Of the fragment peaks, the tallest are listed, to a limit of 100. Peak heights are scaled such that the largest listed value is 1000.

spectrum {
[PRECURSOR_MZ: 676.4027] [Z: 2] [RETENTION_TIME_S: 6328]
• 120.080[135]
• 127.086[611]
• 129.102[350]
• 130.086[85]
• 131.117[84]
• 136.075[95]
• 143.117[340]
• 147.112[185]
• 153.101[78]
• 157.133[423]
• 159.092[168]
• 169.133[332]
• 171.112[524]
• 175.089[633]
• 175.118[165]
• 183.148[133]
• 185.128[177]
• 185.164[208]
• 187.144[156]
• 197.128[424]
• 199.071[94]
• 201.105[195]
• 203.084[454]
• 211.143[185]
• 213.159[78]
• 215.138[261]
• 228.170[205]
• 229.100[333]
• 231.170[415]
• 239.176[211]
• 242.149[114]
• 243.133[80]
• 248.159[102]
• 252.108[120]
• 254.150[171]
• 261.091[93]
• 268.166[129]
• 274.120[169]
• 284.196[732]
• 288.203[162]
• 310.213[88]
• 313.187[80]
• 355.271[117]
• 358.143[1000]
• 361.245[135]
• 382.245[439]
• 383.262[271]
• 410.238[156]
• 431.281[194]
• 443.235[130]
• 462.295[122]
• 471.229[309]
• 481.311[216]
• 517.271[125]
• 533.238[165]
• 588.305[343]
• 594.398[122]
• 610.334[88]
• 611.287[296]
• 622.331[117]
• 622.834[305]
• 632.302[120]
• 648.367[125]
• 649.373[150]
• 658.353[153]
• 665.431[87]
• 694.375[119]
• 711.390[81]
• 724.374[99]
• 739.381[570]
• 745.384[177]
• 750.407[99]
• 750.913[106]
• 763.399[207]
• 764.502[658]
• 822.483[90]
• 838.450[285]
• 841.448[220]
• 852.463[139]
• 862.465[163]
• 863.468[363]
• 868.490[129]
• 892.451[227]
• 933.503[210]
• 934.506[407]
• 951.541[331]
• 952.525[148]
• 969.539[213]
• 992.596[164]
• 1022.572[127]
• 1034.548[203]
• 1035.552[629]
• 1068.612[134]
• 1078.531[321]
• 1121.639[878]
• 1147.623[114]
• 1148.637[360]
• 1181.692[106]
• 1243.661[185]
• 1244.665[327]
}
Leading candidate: VAIVKPGVPMEIV - secure, 99%
Modified residues: none | Elemental formula: C63H110N14O16S | Theoretical neutral mass: 1350.7945 Da | Mass error: -2.7 ppm | Matched intensity: 34% | Backbone bonds with an ion: 9 of 12 | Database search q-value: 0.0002 | Protein's organism: Homo sapiens | Stretches of unproven order: V1-A2, P6-G7, I12-V13
Labelled peaks:
143.117 a(2)
153.101 b(2)-H2O
171.112 b(2)
213.159 y(2)-H2O
231.170 y(2)
254.150 internal PGV
284.196 b(3)
355.271 a(4)
358.143 internal PME
382.245 internal VKPG
383.262 b(4)
431.281 b(9)^2+
471.229 internal PMEI
588.305 y(5)
611.287 internal PGVPME
665.431 b(7)
764.502 b(8)
841.448 y(8)
951.541 y(9)-H2O
969.539 y(9)
992.596 b(10)
1068.612 y(10)
1121.639 b(11)
1181.692 y(11)

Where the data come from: In terms of species, the sample is from Homo sapiens. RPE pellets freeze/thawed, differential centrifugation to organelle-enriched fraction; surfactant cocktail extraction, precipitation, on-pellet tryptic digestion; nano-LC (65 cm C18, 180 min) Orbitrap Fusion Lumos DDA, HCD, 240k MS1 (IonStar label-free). Sample conditions: material: retinal pigment epithelium, organelle-enriched fraction; clinical group: early AMD (Minnesota Grading System stage 2). Protease: trypsin. The mass spectrometer was Orbitrap Fusion Lumos.